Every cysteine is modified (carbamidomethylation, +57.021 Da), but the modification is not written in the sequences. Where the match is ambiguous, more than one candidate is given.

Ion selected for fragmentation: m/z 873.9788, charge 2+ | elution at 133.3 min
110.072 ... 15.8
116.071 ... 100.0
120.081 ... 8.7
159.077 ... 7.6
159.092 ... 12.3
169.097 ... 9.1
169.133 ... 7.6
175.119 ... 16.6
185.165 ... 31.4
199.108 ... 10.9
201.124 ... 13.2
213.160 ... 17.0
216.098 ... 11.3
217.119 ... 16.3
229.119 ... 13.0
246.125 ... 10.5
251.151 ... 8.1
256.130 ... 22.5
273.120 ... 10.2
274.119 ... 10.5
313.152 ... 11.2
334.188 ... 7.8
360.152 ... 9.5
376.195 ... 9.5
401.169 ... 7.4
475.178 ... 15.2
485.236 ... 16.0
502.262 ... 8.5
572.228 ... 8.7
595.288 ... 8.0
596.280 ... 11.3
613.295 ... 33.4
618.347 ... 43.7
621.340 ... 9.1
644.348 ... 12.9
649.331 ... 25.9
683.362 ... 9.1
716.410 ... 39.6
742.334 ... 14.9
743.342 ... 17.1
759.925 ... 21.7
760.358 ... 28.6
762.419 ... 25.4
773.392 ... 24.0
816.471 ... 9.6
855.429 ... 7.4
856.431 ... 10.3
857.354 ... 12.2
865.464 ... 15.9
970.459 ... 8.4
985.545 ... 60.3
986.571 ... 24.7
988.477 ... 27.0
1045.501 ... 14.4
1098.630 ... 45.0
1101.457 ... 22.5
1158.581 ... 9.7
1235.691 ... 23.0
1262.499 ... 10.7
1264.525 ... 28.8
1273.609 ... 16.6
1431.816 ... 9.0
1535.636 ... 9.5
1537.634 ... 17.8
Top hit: DISPVHLLVENQVQR
Probability correct: 99%
Competing matches: nothing close
Modifications: none | Theoretical neutral mass: 1745.9424 Da | Error: +0.4 ppm | Cleavages seen: 9 of 14 | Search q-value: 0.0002 | Protein's organism: Gallus gallus | Measured neutral mass: 1745.943 Da
Ion assignments:
ion	m/z
y1	175.119
y5	644.348
y6	773.392
y8	985.545
y9	1098.630
y10	1235.691
y10(2+)	618.347
y12	1431.816
y12(2+)	716.410
y13(2+)	759.925
y14(2+)	816.471
b2	229.119
b6	649.331
b7	762.419
y7-NH3	855.429
a2	201.124
a6	621.340
precursor-NH3(2+)	865.464
int. PVH	334.188
immonium H	110.072

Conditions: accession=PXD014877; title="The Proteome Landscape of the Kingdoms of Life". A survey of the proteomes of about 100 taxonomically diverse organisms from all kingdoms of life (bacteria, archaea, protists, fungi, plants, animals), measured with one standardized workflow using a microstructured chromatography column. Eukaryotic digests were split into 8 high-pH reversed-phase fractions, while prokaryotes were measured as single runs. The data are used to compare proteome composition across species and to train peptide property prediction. Sample details: organism: Gallus gallus; fraction: high-pH fraction 7. The proteins underwent trypsin digestion. Spectra from Q Exactive, fragmentation method HCD.